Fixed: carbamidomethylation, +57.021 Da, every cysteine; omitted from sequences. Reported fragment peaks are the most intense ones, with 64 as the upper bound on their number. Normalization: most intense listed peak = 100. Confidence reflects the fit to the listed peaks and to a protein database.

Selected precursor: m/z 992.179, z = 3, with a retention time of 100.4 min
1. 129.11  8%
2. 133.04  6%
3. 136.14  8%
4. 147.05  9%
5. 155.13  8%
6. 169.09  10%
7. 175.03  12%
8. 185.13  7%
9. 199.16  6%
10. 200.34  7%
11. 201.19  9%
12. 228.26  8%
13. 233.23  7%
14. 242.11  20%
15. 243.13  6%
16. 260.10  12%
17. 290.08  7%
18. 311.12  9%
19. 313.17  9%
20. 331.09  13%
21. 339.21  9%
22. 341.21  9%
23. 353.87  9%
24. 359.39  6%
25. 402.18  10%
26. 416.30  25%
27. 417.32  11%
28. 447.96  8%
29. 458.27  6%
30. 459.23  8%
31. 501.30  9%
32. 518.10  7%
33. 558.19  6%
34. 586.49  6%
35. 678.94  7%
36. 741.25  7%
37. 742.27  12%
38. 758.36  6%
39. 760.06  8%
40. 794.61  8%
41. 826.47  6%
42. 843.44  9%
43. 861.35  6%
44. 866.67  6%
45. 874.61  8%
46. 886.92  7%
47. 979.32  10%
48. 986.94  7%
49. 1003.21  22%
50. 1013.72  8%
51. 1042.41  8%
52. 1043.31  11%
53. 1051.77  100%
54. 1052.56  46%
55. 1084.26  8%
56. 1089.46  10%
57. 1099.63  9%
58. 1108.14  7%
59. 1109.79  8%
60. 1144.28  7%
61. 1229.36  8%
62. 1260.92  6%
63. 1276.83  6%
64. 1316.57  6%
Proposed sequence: TGTVCGIALPPGLGEASKFDEPLFTPATK (90%)
PTMs: only the fixed ones | Formula: C134H212N32O42S | Monoisotopic mass: 2973.5158 Da | Share of listed intensity explained: 40% | Bond coverage: 9 of 28 | Organism: Mycolicibacterium smegmatis | Order not fixed by the main ion series: T1-T3, V4-A8, P11-E15, A16-E21, L23-T25, P26-T28
Ions assigned: 1051.77 -> y20++ | 416.30 -> y4 | 1003.21 -> y19++ | 242.11 -> b3-H2O | 331.09 -> a4 | 260.10 -> b3 | 742.27 -> b8-H2O | 1099.63 -> b22++ | 501.30 -> b5-H2O | 147.05 -> y1 | 341.21 -> b4-H2O | 129.11 -> y1-H2O | 874.61 -> y8 | 1108.14 -> y21++ | 518.10 -> y14+++ | 558.19 -> b6-H2O

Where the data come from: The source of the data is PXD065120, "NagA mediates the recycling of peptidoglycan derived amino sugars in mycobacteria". The specimen is from Mycolicibacterium smegmatis. Experimental condition: material: whole cells; medium: Middlebrook 7H9; time: mid-exponential phase (OD600 0.8); genotype: nagA deletion mutant. Digestion: trypsin. Acquisition instrument: Orbitrap Fusion. Expect fragment mass errors of up to 0.5 m/z.